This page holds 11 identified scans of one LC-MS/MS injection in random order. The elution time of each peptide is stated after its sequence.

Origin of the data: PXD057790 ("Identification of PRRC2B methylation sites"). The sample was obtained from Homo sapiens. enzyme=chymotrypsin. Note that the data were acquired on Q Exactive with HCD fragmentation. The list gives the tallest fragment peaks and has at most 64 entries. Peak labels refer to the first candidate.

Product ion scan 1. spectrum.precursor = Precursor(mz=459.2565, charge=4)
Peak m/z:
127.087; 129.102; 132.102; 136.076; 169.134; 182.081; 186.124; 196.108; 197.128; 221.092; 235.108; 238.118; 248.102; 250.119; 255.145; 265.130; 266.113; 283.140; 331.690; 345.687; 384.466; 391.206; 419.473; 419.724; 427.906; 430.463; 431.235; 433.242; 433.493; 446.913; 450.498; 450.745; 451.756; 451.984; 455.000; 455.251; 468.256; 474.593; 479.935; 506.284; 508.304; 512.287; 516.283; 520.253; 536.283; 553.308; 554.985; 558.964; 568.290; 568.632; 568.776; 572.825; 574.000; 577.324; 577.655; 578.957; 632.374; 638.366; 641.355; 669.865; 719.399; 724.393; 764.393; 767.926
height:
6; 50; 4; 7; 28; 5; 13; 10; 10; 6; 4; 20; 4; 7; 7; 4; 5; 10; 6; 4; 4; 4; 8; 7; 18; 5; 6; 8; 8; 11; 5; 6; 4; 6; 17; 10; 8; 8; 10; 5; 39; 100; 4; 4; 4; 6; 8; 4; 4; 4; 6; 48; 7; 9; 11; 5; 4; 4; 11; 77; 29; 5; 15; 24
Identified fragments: 132.102 -> y1; 169.134 -> int PV-CO; 186.124 -> int GK; 197.128 -> int PV; 283.140 -> b3-NH3; 345.687 -> b7(2+); 384.466 -> y15(4+); 391.206 -> int PVGH; 427.906 -> y12(3+); 446.913 -> y13(3+); 455.000 -> precursor-NH3(4+); 455.251 -> precursor-NH3(4+) isotope; 479.935 -> y14(3+); 508.304 -> y10(2+); 512.287 -> y15(3+); 520.253 -> int PVGHE; 536.283 -> b6-NH3; 553.308 -> b6; 554.985 -> y16(3+); 572.825 -> y11(2+); 632.374 -> y6; 641.355 -> y12(2+); 669.865 -> y13(2+); 719.399 -> y14(2+); 767.926 -> y15(2+)
Rank 1: NGKPVGHEGGLRGSSRLL, confident, 99%
RT (min): 25.9

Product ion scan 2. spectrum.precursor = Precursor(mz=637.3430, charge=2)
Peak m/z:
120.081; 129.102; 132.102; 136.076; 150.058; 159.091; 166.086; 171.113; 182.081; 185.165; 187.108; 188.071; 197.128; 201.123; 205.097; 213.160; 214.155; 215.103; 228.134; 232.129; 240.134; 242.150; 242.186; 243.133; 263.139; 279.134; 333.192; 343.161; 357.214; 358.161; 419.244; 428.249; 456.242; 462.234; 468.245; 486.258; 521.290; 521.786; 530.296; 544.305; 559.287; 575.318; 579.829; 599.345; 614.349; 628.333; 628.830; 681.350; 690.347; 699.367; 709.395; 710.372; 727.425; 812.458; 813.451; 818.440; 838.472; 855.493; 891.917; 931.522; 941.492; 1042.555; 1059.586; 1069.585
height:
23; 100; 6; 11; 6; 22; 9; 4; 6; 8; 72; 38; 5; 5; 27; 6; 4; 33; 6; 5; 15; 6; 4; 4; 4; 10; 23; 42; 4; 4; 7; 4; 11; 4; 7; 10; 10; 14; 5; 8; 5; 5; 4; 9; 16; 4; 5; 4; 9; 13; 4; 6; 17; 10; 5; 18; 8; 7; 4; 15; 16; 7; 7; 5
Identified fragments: 159.091 -> imm. W; 187.108 -> a2; 205.097 -> y1; 214.155 -> int QL-CO; 215.103 -> b2; 228.134 -> int VQ; 242.150 -> int QL; 242.186 -> int LK; 243.133 -> int LE; 333.192 -> y2; 343.161 -> b3; 357.214 -> int LKD; 358.161 -> int DLE; 428.249 -> a4; 456.242 -> b4; 462.234 -> y3; 486.258 -> int KDLE; 521.290 -> y8-H2O(2+); 521.786 -> y8-NH3(2+); 530.296 -> y8(2+); 575.318 -> y4; 579.829 -> y9(2+); 628.333 -> precursor-H2O(2+); 628.830 -> precursor-NH3(2+); 681.350 -> b6-H2O; 690.347 -> y5; 699.367 -> b6; 812.458 -> b7; 818.440 -> y6; 931.522 -> y7; 941.492 -> b8; 1042.555 -> y8-NH3; 1059.586 -> y8; 1069.585 -> b9
Rank 1: DVQLKDLEKW, confident, 99%
RT (min): 45.5

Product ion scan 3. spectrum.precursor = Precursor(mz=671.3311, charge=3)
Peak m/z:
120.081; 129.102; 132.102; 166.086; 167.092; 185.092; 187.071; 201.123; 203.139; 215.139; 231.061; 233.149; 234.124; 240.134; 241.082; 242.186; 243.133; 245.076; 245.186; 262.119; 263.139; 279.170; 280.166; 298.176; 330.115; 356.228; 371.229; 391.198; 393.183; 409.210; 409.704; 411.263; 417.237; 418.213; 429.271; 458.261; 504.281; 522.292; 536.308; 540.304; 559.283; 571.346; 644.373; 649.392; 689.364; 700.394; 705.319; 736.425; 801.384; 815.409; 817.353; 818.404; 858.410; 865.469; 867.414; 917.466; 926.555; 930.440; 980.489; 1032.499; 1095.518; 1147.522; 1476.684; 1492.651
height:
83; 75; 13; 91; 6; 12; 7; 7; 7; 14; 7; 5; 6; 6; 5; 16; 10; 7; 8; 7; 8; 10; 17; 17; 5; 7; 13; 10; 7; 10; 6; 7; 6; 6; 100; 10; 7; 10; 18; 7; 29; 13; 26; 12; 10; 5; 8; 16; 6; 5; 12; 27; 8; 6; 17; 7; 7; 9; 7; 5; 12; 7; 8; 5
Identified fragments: 120.081 -> imm. F; 166.086 -> y1; 187.071 -> int GE; 201.123 -> int SL; 215.139 -> int EL-CO; 231.061 -> int DD; 234.124 -> int NF-CO; 242.186 -> b2; 243.133 -> int EL; 245.076 -> int DE; 262.119 -> int NF; 279.170 -> y2; 356.228 -> b3; 371.229 -> int LKE; 409.704 -> b7(2+); 458.261 -> int ESLK; 536.308 -> y4; 649.392 -> y5; 689.364 -> b6; 736.425 -> y6; 801.384 -> b7-NH3; 818.404 -> b7; 858.410 -> b15-H2O(2+); 865.469 -> y7; 867.414 -> b15(2+); 917.466 -> b8; 980.489 -> y8; 1032.499 -> b9; 1095.518 -> y9; 1147.522 -> b10; 1476.684 -> b13
Rank 1: IKNFGEEVDDESLKELF, confident, 99%
RT (min): 52.1

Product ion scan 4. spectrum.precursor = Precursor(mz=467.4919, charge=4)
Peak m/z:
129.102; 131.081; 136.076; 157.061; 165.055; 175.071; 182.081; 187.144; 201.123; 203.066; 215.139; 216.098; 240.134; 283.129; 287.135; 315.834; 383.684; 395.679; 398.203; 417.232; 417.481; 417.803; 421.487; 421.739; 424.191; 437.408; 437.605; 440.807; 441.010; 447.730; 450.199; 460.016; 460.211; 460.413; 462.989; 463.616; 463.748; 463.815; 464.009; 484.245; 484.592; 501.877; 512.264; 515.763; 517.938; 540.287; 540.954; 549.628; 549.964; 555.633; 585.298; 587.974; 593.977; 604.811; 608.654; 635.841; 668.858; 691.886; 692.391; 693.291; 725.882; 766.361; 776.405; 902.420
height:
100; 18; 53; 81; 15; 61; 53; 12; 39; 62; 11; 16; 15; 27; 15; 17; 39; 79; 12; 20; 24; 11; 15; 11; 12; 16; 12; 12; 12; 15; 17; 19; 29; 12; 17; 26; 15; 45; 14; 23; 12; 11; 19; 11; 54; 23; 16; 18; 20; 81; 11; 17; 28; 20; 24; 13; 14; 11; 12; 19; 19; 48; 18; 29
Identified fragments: 136.076 -> imm. Y; 175.071 -> a2; 182.081 -> y1; 203.066 -> b2; 283.129 -> y2; 383.684 -> y6(2+); 447.730 -> y7(2+); 462.989 -> precursor-H2O(4+); 517.938 -> y13(3+); 540.287 -> y9(2+); 555.633 -> y14(3+); 593.977 -> y15(3+); 604.811 -> y10(2+); 668.858 -> y11(2+); 725.882 -> y12(2+); 766.361 -> y6; 776.405 -> y13(2+)
Rank 1: SDLTNKEGKKPEEKTY, confident, 99%
RT (min): 19.6

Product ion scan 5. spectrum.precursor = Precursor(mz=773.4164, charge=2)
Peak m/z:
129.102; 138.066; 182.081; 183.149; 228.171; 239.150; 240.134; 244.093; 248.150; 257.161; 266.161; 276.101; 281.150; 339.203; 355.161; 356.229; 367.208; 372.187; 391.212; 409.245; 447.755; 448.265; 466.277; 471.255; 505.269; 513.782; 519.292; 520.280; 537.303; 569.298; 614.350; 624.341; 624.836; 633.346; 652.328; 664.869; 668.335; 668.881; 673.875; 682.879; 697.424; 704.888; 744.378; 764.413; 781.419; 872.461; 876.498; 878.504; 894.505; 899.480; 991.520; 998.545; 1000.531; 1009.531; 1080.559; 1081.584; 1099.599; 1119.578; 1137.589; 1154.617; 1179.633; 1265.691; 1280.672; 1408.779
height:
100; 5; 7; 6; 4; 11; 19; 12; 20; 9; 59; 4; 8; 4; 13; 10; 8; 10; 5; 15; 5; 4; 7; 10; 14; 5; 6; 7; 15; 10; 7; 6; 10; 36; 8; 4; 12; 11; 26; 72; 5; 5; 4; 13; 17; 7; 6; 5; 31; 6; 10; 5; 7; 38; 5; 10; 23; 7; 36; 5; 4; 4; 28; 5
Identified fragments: 182.081 -> y1; 228.171 -> int KV; 244.093 -> int DQ; 248.150 -> b2-H2O; 257.161 -> int QK; 266.161 -> b2; 281.150 -> y2; 356.229 -> int QKV; 367.208 -> b3; 372.187 -> int DQK; 391.212 -> b7(2+); 409.245 -> y3; 447.755 -> b8(2+); 448.265 -> b4-H2O; 466.277 -> b4; 471.255 -> int DQKV; 505.269 -> b9(2+); 519.292 -> y4-H2O; 520.280 -> y4-NH3; 537.303 -> y4; 569.298 -> b10(2+); 624.341 -> b11-H2O(2+); 624.836 -> b11-NH3(2+); 633.346 -> b11(2+); 652.328 -> y5; 668.335 -> b6; 673.875 -> b12-H2O(2+); 682.879 -> b12(2+); 704.888 -> y12(2+); 764.413 -> precursor-H2O(2+); 781.419 -> b7; 876.498 -> b8-H2O; 878.504 -> y7; 894.505 -> b8; 991.520 -> b9-H2O; 1009.531 -> b9; 1080.559 -> y9; 1119.578 -> b10-H2O; 1137.589 -> b10; 1179.633 -> y10; 1265.691 -> b11; 1280.672 -> y11; 1408.779 -> y12
Rank 1: HKTVSDLIDQKVY, confident, 99%
RT (min): 35.5

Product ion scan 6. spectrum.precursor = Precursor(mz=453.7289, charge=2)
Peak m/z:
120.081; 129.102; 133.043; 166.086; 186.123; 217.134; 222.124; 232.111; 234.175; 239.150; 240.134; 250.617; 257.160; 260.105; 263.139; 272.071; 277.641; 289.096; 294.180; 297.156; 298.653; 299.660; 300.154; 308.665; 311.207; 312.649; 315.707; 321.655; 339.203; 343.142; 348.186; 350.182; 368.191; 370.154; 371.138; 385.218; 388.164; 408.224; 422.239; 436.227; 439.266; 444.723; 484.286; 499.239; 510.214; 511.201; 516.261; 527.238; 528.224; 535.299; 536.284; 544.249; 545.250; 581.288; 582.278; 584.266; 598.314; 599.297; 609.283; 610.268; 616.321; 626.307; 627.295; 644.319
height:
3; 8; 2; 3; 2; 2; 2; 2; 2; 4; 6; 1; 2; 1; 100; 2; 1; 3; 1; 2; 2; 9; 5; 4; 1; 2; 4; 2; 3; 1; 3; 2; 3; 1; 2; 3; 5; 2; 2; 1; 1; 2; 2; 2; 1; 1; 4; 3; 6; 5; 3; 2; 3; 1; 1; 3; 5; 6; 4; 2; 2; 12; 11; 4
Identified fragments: 120.081 -> imm. F; 133.043 -> imm. C(cam); 166.086 -> y1; 232.111 -> int C[Carbamidomethyl]V-CO; 239.150 -> b2-H2O; 240.134 -> b2-NH3; 257.160 -> b2; 260.105 -> int C[Carbamidomethyl]V; 263.139 -> y2; 289.096 -> int QC[Carbamidomethyl]; 368.191 -> b3-NH3; 385.218 -> b3; 388.164 -> int QC[Carbamidomethyl]V; 444.723 -> precursor-H2O(2+); 516.261 -> int KQC[Carbamidomethyl]V; 527.238 -> b4-H2O; 528.224 -> b4-NH3; 545.250 -> b4; 616.321 -> a5; 626.307 -> b5-H2O; 627.295 -> b5-NH3; 644.319 -> b5
Rank 1: QKQC[Carbamidomethyl]VPF, confident, 99%
RT (min): 32.0

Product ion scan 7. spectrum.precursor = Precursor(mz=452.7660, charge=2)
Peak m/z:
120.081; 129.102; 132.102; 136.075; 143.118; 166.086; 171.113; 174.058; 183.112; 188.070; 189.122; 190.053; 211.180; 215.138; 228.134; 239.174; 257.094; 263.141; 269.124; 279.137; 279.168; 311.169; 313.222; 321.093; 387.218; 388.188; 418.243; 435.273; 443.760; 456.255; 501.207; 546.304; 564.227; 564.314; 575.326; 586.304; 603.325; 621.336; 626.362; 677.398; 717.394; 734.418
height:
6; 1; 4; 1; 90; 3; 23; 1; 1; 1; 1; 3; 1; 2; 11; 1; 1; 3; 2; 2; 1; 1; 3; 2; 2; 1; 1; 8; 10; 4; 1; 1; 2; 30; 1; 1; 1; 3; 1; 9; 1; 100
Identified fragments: 120.081 -> imm. F; 132.102 -> y1; 143.118 -> a2; 171.113 -> b2; 228.134 -> b3; 279.168 -> y2; 387.218 -> b7(2+); 418.243 -> y3-NH3; 435.273 -> y3; 443.760 -> precursor-H2O(2+); 456.255 -> int GLER; 546.304 -> y4-H2O; 564.314 -> y4; 626.362 -> b6; 677.398 -> y5; 717.394 -> y6-NH3; 734.418 -> y6
Rank 1: GLGLERFL, confident, 99%
RT (min): 52.9

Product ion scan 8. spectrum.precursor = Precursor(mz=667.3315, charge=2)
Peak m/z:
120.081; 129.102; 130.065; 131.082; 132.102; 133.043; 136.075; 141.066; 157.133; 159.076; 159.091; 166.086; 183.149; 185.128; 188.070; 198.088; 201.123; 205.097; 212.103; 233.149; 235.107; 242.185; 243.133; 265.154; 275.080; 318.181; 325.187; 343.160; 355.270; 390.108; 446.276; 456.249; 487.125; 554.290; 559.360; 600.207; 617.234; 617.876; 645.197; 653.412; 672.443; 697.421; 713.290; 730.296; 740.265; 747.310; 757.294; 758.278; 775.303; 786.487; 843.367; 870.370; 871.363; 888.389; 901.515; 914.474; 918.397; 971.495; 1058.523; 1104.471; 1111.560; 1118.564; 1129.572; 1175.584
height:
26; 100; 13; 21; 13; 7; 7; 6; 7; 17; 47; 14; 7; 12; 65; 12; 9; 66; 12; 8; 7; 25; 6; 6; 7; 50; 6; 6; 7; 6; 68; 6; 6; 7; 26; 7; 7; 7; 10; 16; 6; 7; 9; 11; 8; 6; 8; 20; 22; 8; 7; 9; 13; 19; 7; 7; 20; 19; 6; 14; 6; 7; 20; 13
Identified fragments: 131.082 -> a2; 133.043 -> imm. C(cam); 141.066 -> b2-H2O; 159.076 -> b2; 159.091 -> imm. W; 198.088 -> b3-H2O; 205.097 -> y1; 242.185 -> int IK; 275.080 -> int GGC[Carbamidomethyl]; 318.181 -> y2; 343.160 -> int DNL; 355.270 -> int LIK; 390.108 -> int C[Carbamidomethyl]DN; 446.276 -> y3; 559.360 -> y4; 645.197 -> b7-NH3; 672.443 -> y5; 747.310 -> a8; 757.294 -> b8-H2O; 758.278 -> b8-NH3; 775.303 -> b8; 786.487 -> y6; 870.370 -> b9-H2O; 871.363 -> b9-NH3; 888.389 -> b9; 901.515 -> y7; 1111.560 -> b11-H2O; 1118.564 -> y9; 1129.572 -> b11; 1175.584 -> y10
Rank 1: ASGGC[Carbamidomethyl]DNLIKLW, confident, 99%
RT (min): 52.5

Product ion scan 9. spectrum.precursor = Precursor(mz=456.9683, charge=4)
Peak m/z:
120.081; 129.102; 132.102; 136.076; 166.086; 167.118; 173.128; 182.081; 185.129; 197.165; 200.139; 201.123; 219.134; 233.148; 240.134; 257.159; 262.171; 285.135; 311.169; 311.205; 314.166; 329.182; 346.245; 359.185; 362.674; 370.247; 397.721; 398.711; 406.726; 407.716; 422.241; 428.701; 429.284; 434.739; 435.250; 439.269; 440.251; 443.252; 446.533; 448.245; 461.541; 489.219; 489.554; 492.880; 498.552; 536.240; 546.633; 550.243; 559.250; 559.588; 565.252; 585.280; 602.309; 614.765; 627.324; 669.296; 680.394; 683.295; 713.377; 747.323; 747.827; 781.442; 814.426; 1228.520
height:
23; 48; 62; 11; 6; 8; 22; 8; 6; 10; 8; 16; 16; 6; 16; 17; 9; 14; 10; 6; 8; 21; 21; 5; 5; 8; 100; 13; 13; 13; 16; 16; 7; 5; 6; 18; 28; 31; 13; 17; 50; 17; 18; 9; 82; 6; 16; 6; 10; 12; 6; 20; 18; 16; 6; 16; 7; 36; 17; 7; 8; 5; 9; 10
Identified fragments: 120.081 -> imm. F; 132.102 -> y1; 201.123 -> y2-H2O; 219.134 -> y2; 285.135 -> b2; 311.169 -> int QLS-H2O; 314.166 -> b5(2+); 329.182 -> int QLS; 362.674 -> b6-NH3(2+); 428.701 -> b7(2+); 443.252 -> y4-NH3; 498.552 -> b12(3+); 536.240 -> b13(3+); 550.243 -> b9(2+); 565.252 -> b14(3+); 614.765 -> b10(2+); 627.324 -> b5; 683.295 -> b11(2+); 747.323 -> b12(2+); 747.827 -> b12(2+) isotope; 1228.520 -> b10
Rank 1: HFKVDNDENEHQLSL, confident, 99%
RT (min): 33.1

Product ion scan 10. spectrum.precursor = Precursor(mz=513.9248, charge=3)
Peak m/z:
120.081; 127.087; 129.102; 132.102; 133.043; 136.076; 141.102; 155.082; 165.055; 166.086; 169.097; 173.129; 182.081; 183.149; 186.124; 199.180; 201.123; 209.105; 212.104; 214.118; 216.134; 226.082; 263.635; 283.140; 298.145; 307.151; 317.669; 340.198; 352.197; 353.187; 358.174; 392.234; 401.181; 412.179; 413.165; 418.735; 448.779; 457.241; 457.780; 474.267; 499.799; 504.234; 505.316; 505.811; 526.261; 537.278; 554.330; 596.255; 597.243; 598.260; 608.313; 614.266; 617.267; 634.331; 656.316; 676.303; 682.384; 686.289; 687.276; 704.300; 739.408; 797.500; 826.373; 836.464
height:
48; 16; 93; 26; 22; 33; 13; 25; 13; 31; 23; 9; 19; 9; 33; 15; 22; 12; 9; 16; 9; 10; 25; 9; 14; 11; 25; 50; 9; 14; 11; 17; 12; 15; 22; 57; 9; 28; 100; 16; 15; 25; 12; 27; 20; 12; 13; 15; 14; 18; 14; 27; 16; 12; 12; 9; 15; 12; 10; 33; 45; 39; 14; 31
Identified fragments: 132.102 -> y1; 133.043 -> imm. C(cam); 212.104 -> int PGG; 216.134 -> a2; 283.140 -> int PGGA; 340.198 -> y3; 352.197 -> int TIH; 358.174 -> b3; 401.181 -> b7(2+); 418.735 -> y9(2+); 457.241 -> b4; 554.330 -> y5; 617.267 -> b5; 682.384 -> y7; 686.289 -> b6-H2O; 687.276 -> b6-NH3; 704.300 -> b6; 739.408 -> y8; 836.464 -> y9
Rank 1: KDNVC[Carbamidomethyl]SPGGATIHAL, confident, 99%
RT (min): 33.0

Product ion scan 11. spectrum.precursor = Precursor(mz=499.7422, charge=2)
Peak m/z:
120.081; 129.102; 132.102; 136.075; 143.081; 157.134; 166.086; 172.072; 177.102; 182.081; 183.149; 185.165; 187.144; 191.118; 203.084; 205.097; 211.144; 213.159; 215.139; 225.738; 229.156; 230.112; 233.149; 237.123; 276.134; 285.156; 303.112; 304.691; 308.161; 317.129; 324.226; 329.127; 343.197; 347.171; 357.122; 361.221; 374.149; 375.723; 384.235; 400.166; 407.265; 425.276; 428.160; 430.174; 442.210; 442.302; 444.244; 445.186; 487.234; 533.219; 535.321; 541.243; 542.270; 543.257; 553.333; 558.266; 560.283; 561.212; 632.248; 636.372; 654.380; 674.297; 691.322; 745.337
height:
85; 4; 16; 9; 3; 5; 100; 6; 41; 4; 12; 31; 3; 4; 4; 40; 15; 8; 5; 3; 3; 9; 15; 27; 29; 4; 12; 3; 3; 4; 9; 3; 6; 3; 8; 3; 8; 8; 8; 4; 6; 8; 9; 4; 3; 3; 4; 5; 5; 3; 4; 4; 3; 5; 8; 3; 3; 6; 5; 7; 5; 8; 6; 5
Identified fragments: 120.081 -> imm. F; 143.081 -> int AA; 166.086 -> y1; 172.072 -> int GN; 177.102 -> a2; 203.084 -> int MA; 205.097 -> b2; 237.123 -> y2; 276.134 -> b3; 285.156 -> int IGN; 303.112 -> int GNM; 308.161 -> y3; 317.129 -> int NMA; 374.149 -> int GNMA; 542.270 -> b6-H2O; 543.257 -> b6-NH3; 560.283 -> b6; 674.297 -> b7-NH3; 691.322 -> b7; 745.337 -> b8-NH3
Rank 1: GFAIGNMAAF, confident, 99%
RT (min): 57.6